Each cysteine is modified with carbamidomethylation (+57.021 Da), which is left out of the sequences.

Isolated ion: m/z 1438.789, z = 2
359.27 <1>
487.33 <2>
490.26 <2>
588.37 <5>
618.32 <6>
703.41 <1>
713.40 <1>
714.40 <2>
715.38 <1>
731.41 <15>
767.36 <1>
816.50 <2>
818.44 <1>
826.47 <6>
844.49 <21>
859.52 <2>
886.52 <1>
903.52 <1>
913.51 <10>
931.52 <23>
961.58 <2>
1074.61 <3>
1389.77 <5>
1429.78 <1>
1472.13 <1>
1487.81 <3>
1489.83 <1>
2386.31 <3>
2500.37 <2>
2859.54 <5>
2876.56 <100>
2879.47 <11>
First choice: TFQLQLLSPSSSVVPAFNTGTITQVIK
Confidence: 90%
Mods: none; Molecular formula: C131H214N32O40; Calculated mass: 2875.5695 Da; Explained intensity: 86%; Bond coverage: 11 of 26; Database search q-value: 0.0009; Protein: AP-1 complex subunit gamma-1 (Ap1g1, P22892); Taxon: Mus musculus; Observed mass: 2875.563 Da; Stretches of unproven order: T1-L4, P9-V14, P15-F17, N18-T19, G20-I22, V25-K27
Assigned peaks: 359.27 (y3) | 487.33 (y4) | 588.37 (y5) | 859.52 (y8) | 1074.61 (y10) | 1389.77 (y13) | 490.26 (b4) | 618.32 (b5) | 731.41 (b6) | 844.49 (b7) | 931.52 (b8) | 1487.81 (b14) | 713.40 (b6-18) | 826.47 (b7-18) | 913.51 (b8-18) | 703.41 (a6) | 903.52 (a8) | 1429.78 (parent-18^2+) | 2876.56 (parent)

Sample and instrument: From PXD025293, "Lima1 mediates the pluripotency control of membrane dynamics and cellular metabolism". Species: Mus musculus. Recorded for this sample: treatment: proximity-dependent biotinylation of Lima1 interactors; extract: anti-biotin antibody enrichment of biotinylated peptides. Peptides were generated by digestion with trypsin. Source instrument: timsTOF Pro. Processing: isotope clusters collapsed and converted to charge 1; other peaks left as measured.